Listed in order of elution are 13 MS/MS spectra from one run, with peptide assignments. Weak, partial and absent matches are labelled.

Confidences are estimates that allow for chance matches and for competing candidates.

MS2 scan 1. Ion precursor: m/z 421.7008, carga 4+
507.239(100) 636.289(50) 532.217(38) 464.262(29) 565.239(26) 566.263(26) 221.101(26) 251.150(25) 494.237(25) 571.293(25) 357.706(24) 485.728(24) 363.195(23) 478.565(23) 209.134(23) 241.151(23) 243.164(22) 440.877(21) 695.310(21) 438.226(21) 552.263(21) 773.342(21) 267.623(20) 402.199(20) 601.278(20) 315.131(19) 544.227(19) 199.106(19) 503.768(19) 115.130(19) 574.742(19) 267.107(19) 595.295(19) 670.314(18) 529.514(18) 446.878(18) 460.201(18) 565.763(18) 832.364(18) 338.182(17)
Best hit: TMLHVNSQHESEGSK
Assignment confidence: fairly confident
PTMs: none | Molecular formula: C68H110N22O26S | Species: Mus musculus | Measured neutral mass: 1682.774 Da
Interpreted peaks:
- 402.199: y4-H2O
- 446.878: y12^3+
- 464.262: internal LHVN
- 507.239: y5
- 601.278: y11^2+
- 636.289: y6
- 773.342: y7

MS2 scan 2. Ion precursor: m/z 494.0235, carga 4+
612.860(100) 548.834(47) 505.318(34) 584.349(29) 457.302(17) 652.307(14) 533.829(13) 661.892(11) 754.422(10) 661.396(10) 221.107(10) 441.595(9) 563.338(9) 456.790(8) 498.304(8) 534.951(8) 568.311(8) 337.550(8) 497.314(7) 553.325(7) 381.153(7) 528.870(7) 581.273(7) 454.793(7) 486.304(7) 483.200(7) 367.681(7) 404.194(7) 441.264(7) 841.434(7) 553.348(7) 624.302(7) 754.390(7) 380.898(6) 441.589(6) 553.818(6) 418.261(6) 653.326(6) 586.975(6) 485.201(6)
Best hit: LGTHGDAPGASPAARKPLRT
Assignment confidence: fairly confident
PTMs: none | Molecular formula: C84H141N29O26 | Species: Mus musculus | Measured neutral mass: 1972.065 Da
Interpreted peaks:
- 381.153: internal HGDA
- 441.264: y13^3+
- 441.595: y13^3+ isotope
- 456.790: y8^2+
- 486.304: y4
- 505.318: y9^2+
- 548.834: y10^2+
- 581.273: b6
- 584.349: y11^2+
- 612.860: y12^2+
- 652.307: b7
- 661.396: y13^2+
- 661.892: y13^2+ isotope
- 754.422: y15^2+

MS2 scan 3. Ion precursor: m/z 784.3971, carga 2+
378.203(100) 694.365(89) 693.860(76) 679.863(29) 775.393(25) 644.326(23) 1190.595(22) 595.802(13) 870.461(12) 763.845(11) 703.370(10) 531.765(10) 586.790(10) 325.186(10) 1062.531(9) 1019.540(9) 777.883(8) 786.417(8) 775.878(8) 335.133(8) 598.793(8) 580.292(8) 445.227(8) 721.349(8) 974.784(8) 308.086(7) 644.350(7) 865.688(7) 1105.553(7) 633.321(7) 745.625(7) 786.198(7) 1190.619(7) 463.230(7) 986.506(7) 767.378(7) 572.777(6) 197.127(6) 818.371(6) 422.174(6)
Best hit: KGNYSERVGAGAPVY
Assignment confidence: fairly confident
PTMs: none | Molecular formula: C69H106N20O22 | Measured neutral mass: 1566.780 Da
Interpreted peaks:
- 197.127: internal PV
- 325.186: internal GAPV
- 335.133: internal GNY
- 378.203: y3
- 463.230: b4
- 531.765: b10^2+
- 586.790: b12-H2O^2+
- 595.802: b12^2+
- 644.326: b13^2+
- 693.860: b14^2+
- 694.365: b14^2+ isotope
- 775.393: prec-H2O^2+
- 775.878: prec-NH3^2+
- 818.371: b7-NH3
- 1062.531: b10
- 1105.553: y11
- 1190.595: b12

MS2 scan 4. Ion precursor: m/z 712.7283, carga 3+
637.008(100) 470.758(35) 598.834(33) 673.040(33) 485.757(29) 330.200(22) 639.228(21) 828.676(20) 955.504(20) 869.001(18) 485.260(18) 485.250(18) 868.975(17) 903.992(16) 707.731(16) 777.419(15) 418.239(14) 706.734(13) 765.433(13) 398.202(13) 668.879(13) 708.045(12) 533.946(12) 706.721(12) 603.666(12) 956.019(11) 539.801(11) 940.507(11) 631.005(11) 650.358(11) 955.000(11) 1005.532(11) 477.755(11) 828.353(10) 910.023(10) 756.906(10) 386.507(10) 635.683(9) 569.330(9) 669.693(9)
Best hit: KVPQATAEAKATPAADGKAPLT
Assignment confidence: tentative
Measured neutral mass: 2135.163 Da
Interpreted peaks:
- 330.200: y3
- 398.202: internal PQAT
- 470.758: y10^2+
- 539.801: b11-NH3^2+
- 569.330: y6-NH3
- 598.834: b12^2+
- 637.008: y20^3+
- 706.721: prec-H2O^3+
- 903.992: b19^2+
- 940.507: y10
- 955.000: y20^2+
- 955.504: y20^2+ isotope

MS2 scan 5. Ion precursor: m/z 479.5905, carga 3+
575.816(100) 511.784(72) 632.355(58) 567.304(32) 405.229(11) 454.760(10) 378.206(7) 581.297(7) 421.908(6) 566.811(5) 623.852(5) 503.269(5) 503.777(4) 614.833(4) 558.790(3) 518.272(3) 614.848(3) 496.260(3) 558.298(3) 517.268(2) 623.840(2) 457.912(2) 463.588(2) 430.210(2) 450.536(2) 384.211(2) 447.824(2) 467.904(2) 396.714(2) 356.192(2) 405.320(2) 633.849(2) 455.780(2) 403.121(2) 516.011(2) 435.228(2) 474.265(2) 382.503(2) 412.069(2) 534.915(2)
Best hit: (+42.01)-MIQNVGNHLRRG
Assignment confidence: fairly confident
PTMs: acetylation on the N-terminus | Molecular formula: C59H101N23O17S | Species: Mus musculus | Measured neutral mass: 1435.750 Da
Interpreted peaks:
- 356.192: internal IQN
- 384.211: y10^3+
- 396.714: y7-NH3^2+
- 405.229: y7^2+
- 421.908: y11^3+
- 454.760: y8^2+
- 503.269: y9-NH3^2+
- 511.784: y9^2+
- 567.304: y10-NH3^2+
- 575.816: y10^2+
- 623.840: y11-NH3^2+
- 632.355: y11^2+

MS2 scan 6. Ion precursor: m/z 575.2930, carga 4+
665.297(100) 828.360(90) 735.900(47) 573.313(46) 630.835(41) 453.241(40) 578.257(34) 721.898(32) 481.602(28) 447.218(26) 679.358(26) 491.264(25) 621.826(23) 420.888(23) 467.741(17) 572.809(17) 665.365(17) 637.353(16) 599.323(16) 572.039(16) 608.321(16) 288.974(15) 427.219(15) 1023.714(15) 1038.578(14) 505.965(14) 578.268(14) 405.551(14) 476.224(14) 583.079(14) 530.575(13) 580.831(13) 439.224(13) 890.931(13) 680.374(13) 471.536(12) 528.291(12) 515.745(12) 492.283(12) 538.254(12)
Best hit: GLM(+15.99)HVHNKLVDPLYSMKEGN
Assignment confidence: fairly confident
PTMs: oxidation on M3 | Molecular formula: C100H160N28O30S2 | Species: Mus musculus | Measured neutral mass: 2297.143 Da
Interpreted peaks:
- 420.888: b11^3+
- 447.218: y4
- 453.241: b12^3+
- 573.313: b10^2+
- 578.257: y5
- 621.826: b11-H2O^2+
- 630.835: b11^2+
- 665.297: y6
- 679.358: b12^2+
- 735.900: b13^2+
- 828.360: y7

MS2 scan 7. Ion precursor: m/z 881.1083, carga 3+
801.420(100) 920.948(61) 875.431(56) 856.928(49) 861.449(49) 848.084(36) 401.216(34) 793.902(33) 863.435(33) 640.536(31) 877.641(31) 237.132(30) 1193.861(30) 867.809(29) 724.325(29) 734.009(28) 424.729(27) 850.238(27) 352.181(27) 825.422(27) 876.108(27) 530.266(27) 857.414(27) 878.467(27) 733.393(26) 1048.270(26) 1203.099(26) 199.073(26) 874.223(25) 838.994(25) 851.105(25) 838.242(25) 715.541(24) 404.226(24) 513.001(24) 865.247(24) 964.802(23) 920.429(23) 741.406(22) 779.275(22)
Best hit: VHNWEYLGKQLQSEQPQTAAARS
Assignment confidence: tentative
Measured neutral mass: 2640.303 Da
Interpreted peaks:
- 237.132: b2
- 401.216: y8^2+
- 404.226: y4
- 801.420: y8
- 848.084: y22^3+
- 856.928: b14^2+
- 875.431: prec-NH3^3+
- 920.948: b15^2+
- 1203.099: y21^2+

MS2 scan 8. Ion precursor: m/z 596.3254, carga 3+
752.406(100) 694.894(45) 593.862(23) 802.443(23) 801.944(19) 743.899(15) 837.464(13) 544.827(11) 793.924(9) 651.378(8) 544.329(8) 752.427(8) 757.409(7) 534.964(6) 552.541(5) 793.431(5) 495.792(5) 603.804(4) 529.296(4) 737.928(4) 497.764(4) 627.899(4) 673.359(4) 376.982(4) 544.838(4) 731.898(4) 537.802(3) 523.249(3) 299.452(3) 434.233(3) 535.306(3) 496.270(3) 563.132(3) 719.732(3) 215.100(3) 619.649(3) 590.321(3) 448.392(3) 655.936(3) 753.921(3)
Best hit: (+42.01)-AAVDSDVVSLPRGRFR
Assignment confidence: confident
PTMs: acetylation on the N-terminus | Molecular formula: C77H127N25O24 | Species: Mus musculus | Measured neutral mass: 1785.954 Da
Interpreted peaks:
- 534.964: y14^3+
- 535.306: y4
- 544.329: y9^2+
- 590.321: prec-H2O^3+
- 593.862: y10^2+
- 651.378: y11^2+
- 694.894: y12^2+
- 743.899: y13-NH3^2+
- 752.406: y13^2+
- 793.431: y14-NH3^2+
- 801.944: y14^2+
- 802.443: y14^2+ isotope
- 837.464: y15^2+

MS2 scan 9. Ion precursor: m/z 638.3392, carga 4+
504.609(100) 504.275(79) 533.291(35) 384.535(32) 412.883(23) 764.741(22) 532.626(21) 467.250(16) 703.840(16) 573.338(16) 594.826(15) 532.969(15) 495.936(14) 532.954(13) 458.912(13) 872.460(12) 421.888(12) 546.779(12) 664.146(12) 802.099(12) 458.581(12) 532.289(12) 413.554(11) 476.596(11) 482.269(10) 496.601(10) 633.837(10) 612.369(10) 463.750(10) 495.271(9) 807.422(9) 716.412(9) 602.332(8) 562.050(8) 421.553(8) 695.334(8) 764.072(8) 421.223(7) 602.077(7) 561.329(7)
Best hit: RMYDKIFHQADTSLKRWLLE
Assignment confidence: fairly confident
PTMs: none | Molecular formula: C116H180N32O31S | Species: Mus musculus | Measured neutral mass: 2549.328 Da
Interpreted peaks:
- 532.954: y13^3+
- 573.338: y9^2+
- 633.837: prec-H2O^4+
- 716.412: y5
- 764.072: b18^3+
- 807.422: b6
- 872.460: y14^2+

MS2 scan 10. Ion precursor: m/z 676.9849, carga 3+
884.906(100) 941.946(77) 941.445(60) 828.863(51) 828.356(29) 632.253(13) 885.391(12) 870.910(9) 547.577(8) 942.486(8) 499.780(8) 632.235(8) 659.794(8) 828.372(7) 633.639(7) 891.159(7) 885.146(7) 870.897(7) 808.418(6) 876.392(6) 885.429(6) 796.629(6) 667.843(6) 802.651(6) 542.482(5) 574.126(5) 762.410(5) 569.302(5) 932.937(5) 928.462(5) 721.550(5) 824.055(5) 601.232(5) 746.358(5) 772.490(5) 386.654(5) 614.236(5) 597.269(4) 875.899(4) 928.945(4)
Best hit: MSHFEPSEYIRYDLLE
Assignment confidence: fairly confident
PTMs: none | Molecular formula: C92H133N21O29S | Species: Mus musculus | Measured neutral mass: 2027.933 Da
Interpreted peaks:
- 614.236: b5-H2O
- 632.253: b5
- 808.418: y6
- 828.356: b13^2+
- 828.863: b13^2+ isotope
- 875.899: b14-H2O^2+
- 876.392: b14-NH3^2+
- 884.906: b14^2+
- 932.937: b15-NH3^2+
- 941.445: b15^2+
- 941.946: b15^2+ isotope

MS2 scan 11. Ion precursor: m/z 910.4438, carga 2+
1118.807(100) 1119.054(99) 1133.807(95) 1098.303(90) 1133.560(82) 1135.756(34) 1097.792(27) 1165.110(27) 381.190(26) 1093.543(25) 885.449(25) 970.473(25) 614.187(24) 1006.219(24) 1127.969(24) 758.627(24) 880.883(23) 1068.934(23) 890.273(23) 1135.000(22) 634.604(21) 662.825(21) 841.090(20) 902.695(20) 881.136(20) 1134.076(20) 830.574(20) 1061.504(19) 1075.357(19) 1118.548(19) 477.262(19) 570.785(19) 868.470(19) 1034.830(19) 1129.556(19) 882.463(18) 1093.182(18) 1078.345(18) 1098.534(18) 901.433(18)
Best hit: (+42.01)-AQFGGQKNPPWATQFT
Assignment confidence: tentative
Measured neutral mass: 1818.873 Da
Interpreted peaks:
- 662.825: b12^2+
- 901.433: prec-H2O^2+
- 970.473: b9
- 1061.504: y9

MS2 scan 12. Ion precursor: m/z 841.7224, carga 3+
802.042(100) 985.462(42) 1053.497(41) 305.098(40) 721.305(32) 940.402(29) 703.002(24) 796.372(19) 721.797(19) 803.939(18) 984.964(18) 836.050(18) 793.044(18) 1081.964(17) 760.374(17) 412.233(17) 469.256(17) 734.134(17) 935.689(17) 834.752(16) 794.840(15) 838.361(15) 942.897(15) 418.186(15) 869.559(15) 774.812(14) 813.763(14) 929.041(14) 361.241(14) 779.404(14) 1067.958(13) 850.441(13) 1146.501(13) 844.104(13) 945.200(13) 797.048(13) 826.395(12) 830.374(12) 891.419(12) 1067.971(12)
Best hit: (+42.01)-MMIHGFQSSHQDFSFGPWKLT
Assignment confidence: fairly confident
PTMs: acetylation on the N-terminus | Molecular formula: C116H163N29O31S2 | Species: Mus musculus | Measured neutral mass: 2522.145 Da
Interpreted peaks:
- 305.098: b2
- 361.241: y3
- 412.233: internal PWK
- 418.186: b3
- 469.256: internal GPWK
- 721.305: b12^2+
- 794.840: b13^2+
- 836.050: prec-NH3^3+
- 838.361: b14^2+
- 940.402: b16^2+
- 984.964: y17^2+
- 985.462: y17^2+ isotope
- 1053.497: y18^2+
- 1081.964: b18^2+

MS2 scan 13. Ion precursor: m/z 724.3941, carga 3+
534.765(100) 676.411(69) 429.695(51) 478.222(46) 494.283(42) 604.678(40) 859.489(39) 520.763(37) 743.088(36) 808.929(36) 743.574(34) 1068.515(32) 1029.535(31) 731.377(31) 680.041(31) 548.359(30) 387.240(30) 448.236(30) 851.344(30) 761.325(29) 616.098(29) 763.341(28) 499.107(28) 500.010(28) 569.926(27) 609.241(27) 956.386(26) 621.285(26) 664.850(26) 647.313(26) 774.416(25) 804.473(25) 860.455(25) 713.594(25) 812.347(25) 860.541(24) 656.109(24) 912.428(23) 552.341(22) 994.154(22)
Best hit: LTMHDYPPLVSGALQLLFR
Assignment confidence: fairly confident
PTMs: none | Molecular formula: C101H159N25O26S | Species: Mus musculus | Measured neutral mass: 2170.160 Da
Interpreted peaks:
- 429.695: b7^2+
- 478.222: b8^2+
- 494.283: y9-NH3^2+
- 534.765: b9^2+
- 548.359: y4
- 552.341: y10^2+
- 647.313: b12-H2O^2+
- 676.411: y5
- 761.325: b6
- 860.455: b16-NH3^2+
- 860.541: y7
- 1029.535: y18^2+
- 1068.515: b9

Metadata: Sample: Mus musculus. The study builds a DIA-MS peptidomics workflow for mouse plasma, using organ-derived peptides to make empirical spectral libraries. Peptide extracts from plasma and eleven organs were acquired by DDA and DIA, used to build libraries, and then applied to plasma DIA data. Recorded for this sample: material: cerebellum; extract: endogenous peptide extract. No digest: the peptides were measured without adding a protease. MS used: timsTOF HT.